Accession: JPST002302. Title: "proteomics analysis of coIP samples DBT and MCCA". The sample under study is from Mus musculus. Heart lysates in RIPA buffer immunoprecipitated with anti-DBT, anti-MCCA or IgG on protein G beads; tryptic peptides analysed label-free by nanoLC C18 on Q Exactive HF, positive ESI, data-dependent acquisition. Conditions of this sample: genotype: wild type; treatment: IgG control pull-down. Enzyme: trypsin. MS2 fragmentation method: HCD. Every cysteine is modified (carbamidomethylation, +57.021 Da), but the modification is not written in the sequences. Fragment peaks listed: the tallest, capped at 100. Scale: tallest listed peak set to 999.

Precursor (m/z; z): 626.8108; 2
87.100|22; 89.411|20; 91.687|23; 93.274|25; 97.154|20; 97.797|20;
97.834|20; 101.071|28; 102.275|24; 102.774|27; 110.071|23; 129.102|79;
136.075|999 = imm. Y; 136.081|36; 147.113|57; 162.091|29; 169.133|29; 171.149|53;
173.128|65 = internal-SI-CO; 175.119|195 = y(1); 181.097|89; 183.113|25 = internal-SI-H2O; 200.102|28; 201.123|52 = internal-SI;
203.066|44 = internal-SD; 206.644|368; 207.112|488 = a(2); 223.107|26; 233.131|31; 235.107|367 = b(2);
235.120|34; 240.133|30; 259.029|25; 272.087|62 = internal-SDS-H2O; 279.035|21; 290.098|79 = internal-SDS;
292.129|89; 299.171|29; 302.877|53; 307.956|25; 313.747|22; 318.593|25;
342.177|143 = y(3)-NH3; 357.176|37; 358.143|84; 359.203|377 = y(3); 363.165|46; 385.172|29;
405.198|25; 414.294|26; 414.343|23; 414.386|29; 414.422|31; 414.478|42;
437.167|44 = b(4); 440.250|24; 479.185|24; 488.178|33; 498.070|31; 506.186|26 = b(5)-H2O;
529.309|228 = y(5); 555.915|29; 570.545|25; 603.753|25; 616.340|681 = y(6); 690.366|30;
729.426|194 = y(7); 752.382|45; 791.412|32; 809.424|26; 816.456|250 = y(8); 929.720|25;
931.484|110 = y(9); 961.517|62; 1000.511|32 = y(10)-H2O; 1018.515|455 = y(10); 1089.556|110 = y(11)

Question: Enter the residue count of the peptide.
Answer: It contains 12 residues.

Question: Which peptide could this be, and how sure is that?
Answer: YASDSISGIPSR 99%

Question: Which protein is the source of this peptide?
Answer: Immunoglobulin kappa variable 5-37 (Igkv5-37, A0A140T8N4), residues 70 to 81.

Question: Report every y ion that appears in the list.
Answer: y1, y3, y5, y6, y7, y8, y9, y10 and y11.

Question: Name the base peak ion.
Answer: The ion observed at m/z 136.075 is imm. Y. It represents the immonium ion of tyrosine.

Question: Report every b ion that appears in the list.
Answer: b2 and b4.